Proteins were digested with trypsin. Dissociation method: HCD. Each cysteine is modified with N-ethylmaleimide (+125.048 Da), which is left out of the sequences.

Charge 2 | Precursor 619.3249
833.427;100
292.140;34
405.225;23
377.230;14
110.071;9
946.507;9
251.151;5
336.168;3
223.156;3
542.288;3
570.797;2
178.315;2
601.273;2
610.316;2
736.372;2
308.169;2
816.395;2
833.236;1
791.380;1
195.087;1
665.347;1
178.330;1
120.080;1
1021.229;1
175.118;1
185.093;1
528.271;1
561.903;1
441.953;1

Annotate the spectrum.
175.118 is y1, 736.372 is y7, 833.427 is y8, 946.507 is y9, 542.288 is y10²⁺, 570.797 is y11²⁺, 292.140 is b3, 405.225 is b4, 816.395 is y8-NH3, 377.230 is a4, 610.316 is parent-H2O²⁺, 195.087 is internal GH, 223.156 is internal HI-CO, 251.151 is internal HI, 308.169 is internal GHI, 110.071 is imm(H), 120.080 is imm(F)

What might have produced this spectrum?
{"PGHIPASAFQGR": "99%"}

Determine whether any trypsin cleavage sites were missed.
None.

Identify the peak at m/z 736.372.
The ion at m/z 736.372 is y7, corresponding to the last 7 residues (ASAFQGR), charge 1+.

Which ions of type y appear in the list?
y1, y7, y8, y9, y10 and y11.

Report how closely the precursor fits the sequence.
The deviation from the calculated m/z of 619.3255 is -0.9 ppm.